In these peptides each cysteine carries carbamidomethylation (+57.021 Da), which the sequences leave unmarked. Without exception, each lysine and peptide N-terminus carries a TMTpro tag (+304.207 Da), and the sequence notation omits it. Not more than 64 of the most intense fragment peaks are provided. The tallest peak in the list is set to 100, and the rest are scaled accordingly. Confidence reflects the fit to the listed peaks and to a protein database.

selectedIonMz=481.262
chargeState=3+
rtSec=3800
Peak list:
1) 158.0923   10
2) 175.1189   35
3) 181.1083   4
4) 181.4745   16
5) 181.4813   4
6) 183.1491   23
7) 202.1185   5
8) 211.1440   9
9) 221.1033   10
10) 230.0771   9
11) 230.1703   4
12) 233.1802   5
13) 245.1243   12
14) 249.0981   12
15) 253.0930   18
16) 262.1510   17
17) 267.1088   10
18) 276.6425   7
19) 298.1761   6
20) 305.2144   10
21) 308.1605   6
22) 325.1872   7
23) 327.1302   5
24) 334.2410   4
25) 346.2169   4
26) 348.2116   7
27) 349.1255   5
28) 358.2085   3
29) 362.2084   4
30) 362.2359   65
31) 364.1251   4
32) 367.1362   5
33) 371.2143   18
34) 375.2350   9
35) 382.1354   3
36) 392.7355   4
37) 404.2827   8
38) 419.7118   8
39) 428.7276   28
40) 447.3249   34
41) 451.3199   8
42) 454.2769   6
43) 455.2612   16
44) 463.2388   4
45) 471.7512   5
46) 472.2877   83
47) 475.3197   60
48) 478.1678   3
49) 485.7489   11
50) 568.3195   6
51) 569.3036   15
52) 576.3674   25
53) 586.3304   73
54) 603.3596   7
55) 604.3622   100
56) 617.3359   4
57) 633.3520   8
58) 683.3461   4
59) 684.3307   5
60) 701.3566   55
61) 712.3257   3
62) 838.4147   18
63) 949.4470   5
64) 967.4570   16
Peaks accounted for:
| m/z | ion |
|---|---|
| 175.1189 | y1 |
| 262.1510 | y2 |
| 375.2350 | y3 |
| 472.2877 | y4 |
| 586.3304 | y5 |
| 701.3566 | y6 |
| 838.4147 | y7 |
| 419.7118 | y7++ |
| 967.4570 | y8 |
| 362.2359 | b1 |
| 475.3197 | b2 |
| 604.3622 | b3 |
| 371.2143 | b4++ |
| 428.7276 | b5++ |
| 485.7489 | b6++ |
| 158.0923 | y1-NH3 |
| 245.1243 | y2-NH3 |
| 358.2085 | y3-NH3 |
| 454.2769 | y4-H2O |
| 455.2612 | y4-NH3 |
| 568.3195 | y5-H2O |
| 569.3036 | y5-NH3 |
| 683.3461 | y6-H2O |
| 684.3307 | y6-NH3 |
| 949.4470 | y8-H2O |
| 362.2084 | b4-H2O++ |
| 334.2410 | a1 |
| 447.3249 | a2 |
| 576.3674 | a3 |
| 183.1491 | internal-PI-CO |
| 211.1440 | internal-PI |
| 230.0771 | internal-DN |
| 249.0981 | internal-EH-H2O |
| 253.0930 | internal-HD |
| 267.1088 | internal-EH |
| 298.1761 | internal-PIS |
| 325.1872 | internal-NPI |
| 327.1302 | internal-DNP |
| 364.1251 | internal-EHD-H2O |
| 367.1362 | internal-HDN |
| 382.1354 | internal-EHD |
| 305.2144 | tag ion |
Peptide matches:
  GIEHDNPISR - confident, 99%
Molecular formula: C55[13C]7H101N17[15N]2O20; Calculated monoisotopic mass: 1440.7646 Da; Explained intensity: 87%; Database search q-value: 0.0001; Precursor neutral mass: 1440.764 Da; Stretches of unproven order: none

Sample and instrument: The study's record names Homo sapiens and Mus musculus. Sample conditions: run type: fraction series; material: hippocampus; tmt channels: wild type and Crbn knockout mice (4 each); fraction: 14. Proteins were digested with trypsin. Acquired on Orbitrap Eclipse with HCD.